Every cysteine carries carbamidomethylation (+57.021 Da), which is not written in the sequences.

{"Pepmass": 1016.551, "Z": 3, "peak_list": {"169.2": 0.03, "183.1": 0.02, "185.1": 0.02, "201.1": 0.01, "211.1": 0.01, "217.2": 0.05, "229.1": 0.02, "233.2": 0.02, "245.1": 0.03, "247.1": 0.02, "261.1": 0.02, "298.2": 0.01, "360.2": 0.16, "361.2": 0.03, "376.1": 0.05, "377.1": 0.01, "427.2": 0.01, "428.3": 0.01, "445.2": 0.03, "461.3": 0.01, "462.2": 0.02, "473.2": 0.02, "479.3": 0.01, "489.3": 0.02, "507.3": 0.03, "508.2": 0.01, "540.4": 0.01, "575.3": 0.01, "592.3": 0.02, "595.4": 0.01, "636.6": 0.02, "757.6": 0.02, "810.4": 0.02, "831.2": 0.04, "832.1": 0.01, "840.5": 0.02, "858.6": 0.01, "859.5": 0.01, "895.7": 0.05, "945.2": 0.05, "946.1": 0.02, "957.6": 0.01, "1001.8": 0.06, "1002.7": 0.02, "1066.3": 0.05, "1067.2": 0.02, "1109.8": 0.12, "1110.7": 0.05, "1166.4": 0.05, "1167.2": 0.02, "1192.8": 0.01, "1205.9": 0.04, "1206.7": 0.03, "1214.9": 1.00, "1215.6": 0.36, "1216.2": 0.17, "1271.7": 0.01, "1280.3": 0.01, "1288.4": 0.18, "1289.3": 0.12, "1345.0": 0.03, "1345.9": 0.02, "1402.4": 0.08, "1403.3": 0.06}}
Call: LMDLFPLSELVEFLEANEVPR[+10.0083]PVTLR[+10.0083] (0.99)
Formula: C127[13C]12H223N25[15N]8O40S
Theoretical neutral mass: 3046.6316 Da
Intensity explained: 60%
Bonds covered: 12 of 25
Order taken from the database: L1-M2, F13-L25
Ions assigned:
* 185.1 = y1
* 217.2 = a2
* 245.1 = b2
* 360.2 = b3
* 361.2 = b3 isotope
* 445.2 = a4
* 473.2 = b4
* 831.2 = y14^2
* 895.7 = y15^2
* 945.2 = y16^2
* 1001.8 = y17^2
* 1066.3 = y18^2
* 1109.8 = y19^2
* 1166.4 = y20^2
* 1205.9 = y21-H2O^2
* 1214.9 = y21^2
* 1288.4 = y22^2
* 1345.0 = y23^2
* 1402.4 = y24^2

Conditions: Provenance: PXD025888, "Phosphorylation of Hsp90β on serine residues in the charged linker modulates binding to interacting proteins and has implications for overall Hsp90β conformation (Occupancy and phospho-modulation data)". organism=Homo sapiens. Tandem mass spectra were obtained on Orbitrap Fusion. Fragment tolerance: 0.5 m/z.